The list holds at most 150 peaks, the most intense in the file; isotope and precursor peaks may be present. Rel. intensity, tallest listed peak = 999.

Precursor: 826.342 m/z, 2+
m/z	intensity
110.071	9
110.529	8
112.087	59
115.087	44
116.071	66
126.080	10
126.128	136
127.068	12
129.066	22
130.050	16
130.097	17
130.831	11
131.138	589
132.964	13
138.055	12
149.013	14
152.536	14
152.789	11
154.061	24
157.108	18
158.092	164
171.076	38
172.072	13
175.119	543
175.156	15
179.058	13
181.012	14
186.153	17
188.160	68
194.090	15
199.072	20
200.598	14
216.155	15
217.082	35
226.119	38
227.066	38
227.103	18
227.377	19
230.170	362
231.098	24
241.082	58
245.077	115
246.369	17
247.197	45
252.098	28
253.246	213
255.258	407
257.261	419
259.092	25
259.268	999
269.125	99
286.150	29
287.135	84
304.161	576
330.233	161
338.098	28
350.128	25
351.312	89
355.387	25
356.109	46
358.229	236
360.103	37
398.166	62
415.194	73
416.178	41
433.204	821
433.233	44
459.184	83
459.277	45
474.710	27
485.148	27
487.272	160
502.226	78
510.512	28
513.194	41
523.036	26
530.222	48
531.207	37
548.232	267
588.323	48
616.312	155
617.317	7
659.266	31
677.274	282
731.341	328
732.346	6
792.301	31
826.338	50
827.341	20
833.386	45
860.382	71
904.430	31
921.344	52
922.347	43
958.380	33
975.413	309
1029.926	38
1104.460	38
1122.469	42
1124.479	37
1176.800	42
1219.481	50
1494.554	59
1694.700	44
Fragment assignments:
433.204  y(3)
131.138  reporter
304.161  y(2)
175.119  y(1)
230.170  whole tag
731.341  b(4)
975.413  b(6)
677.274  y(5)
548.232  y(4)
358.229  b(1)
158.092  y(1)-NH3
330.233  a(1)
487.272  b(2)
616.312  b(3)
126.128  reporter
245.077  int. ED
287.135  y(2)-NH3
415.194  y(3)-H2O
860.382  b(5)
112.087  imm R-NH3
241.082  int. EE-H2O
921.344  y(7)
826.338  parent++
1219.481  b(8)
530.222  y(4)-H2O
588.323  a(3)
459.277  a(2)
922.347  y(7) 13C
416.178  y(3)-NH3
1104.460  b(7)
227.066  int. ED-H2O
531.207  y(4)-NH3
360.103  int. DED
217.082  int. ED-CO
958.380  b(6)-NH3
659.266  y(5)-H2O
792.301  y(6)
286.150  y(2)-H2O
259.092  int. EE
231.098  int. EE-CO
157.108  y(1)-H2O
617.317  b(3) 13C
732.346  b(4) 13C
Peptide: (tmt)-QEEDEDEDEER (99%)
Mods: a TMT 6/10/11-plex tag on the N-terminus | Share of listed intensity explained: 62% | Bonds covered: 10 of 10 | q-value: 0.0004 | Neutral mass: 1650.669 Da | Order taken from the database: none

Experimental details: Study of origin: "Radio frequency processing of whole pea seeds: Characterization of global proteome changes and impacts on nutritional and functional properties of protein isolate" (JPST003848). Organism(s): Lathyrus oleraceus subsp. oleraceus. Experimental condition: material: seed protein isolate. The peptides result from digestion with trypsin. Analysis was carried out on Q Exactive.